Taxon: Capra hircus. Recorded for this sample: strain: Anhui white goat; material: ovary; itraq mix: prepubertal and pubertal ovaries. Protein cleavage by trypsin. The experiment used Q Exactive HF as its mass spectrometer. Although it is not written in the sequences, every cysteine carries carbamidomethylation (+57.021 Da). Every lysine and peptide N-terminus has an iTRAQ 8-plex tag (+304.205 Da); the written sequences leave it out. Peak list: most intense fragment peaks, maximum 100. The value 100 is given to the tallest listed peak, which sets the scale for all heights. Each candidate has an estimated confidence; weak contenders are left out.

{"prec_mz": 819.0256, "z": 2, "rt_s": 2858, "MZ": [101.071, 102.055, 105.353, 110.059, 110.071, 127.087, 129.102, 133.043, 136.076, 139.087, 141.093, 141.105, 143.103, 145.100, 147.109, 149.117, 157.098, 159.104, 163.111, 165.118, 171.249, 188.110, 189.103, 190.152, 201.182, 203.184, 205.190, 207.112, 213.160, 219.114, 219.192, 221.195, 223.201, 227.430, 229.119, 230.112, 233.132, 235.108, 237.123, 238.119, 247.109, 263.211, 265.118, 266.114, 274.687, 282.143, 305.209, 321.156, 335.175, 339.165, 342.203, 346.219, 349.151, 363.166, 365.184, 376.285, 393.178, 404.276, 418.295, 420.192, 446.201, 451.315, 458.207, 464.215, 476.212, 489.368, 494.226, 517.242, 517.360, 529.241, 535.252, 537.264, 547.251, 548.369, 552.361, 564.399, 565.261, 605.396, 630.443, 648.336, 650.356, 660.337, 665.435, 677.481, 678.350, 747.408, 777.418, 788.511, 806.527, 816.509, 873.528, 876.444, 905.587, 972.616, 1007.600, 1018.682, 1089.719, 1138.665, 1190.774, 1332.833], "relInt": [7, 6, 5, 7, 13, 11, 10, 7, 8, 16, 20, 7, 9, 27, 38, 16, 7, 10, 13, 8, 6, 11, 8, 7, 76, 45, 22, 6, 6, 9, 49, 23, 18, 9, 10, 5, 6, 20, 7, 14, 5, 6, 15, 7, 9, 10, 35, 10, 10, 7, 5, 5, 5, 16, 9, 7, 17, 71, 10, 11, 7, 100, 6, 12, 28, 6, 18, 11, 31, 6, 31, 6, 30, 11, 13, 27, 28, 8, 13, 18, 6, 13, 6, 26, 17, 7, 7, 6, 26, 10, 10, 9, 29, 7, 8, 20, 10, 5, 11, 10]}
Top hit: VLLGEGVLTK
P(correct): 0.70
Alternative assignments: VLIGEGVLTK (confidence 0.30)
Measured neutral mass: 1636.037 Da
Peak assignments (top candidate): y1 at 451.315 | y2 at 552.361 | y7 at 1007.600 | b1 at 404.276 | b2 at 517.360 | b3 at 630.443 | b5 at 816.509 | b6 at 873.528 | a1 at 376.285 | a2 at 489.368 | a5 at 788.511 | immonium E at 102.055 | intact tag at 305.209